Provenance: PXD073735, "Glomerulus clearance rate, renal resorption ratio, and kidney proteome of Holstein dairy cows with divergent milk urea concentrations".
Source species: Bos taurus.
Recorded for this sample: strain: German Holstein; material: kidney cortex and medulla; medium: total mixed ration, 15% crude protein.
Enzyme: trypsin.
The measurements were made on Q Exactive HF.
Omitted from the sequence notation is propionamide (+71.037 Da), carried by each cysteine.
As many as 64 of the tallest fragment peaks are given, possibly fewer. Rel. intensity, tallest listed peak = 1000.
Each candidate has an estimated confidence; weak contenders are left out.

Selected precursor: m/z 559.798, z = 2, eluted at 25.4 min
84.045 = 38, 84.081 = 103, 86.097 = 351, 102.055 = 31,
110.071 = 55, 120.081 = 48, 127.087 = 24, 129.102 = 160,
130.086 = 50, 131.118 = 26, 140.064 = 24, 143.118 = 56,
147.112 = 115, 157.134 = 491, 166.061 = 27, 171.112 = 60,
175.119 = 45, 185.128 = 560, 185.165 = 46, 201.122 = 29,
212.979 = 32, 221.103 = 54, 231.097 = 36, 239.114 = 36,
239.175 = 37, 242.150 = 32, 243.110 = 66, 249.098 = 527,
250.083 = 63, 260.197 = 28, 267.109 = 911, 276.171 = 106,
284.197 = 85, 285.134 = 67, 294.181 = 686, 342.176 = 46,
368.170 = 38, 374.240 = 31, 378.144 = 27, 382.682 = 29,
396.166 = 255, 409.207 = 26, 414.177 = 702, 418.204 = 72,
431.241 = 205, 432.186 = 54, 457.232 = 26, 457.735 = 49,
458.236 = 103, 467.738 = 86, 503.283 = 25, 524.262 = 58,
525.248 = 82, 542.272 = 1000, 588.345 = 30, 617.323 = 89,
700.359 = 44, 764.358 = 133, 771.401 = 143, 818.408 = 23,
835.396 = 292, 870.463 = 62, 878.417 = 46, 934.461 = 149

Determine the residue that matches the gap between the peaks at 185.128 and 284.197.
Delta = 99.069; match: valine (V) (residue mass 99.068).

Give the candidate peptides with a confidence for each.
ALVAM(+15.99)NENLK
Probability correct: 0.99

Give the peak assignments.
mz,ion
147.112,y1+
260.197,y2+
374.240,y3+
503.283,y4+
617.323,y5+
764.358,y6+
382.682,y6++
835.396,y7+
418.204,y7++
934.461,y8+
467.738,y8++
185.128,b2+
284.197,b3+
129.102,y1-H2O+
130.086,y1-NH3+
700.359,y6-CH4SO+
771.401,y7-CH4SO+
870.463,y8-CH4SO+
157.134,a2+
84.045,Imm-E-H2O
84.081,Imm-K-NH3
86.097,Imm-L/I
102.055,Imm-E

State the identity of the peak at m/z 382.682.
Peak at m/z 382.682, assigned y6++: the last 6 residues (MNENLK), charge 2+.

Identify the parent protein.
Coiled-coil domain-containing protein 93 (CCDC93, A0AAA9RRF6), residues 448 to 457.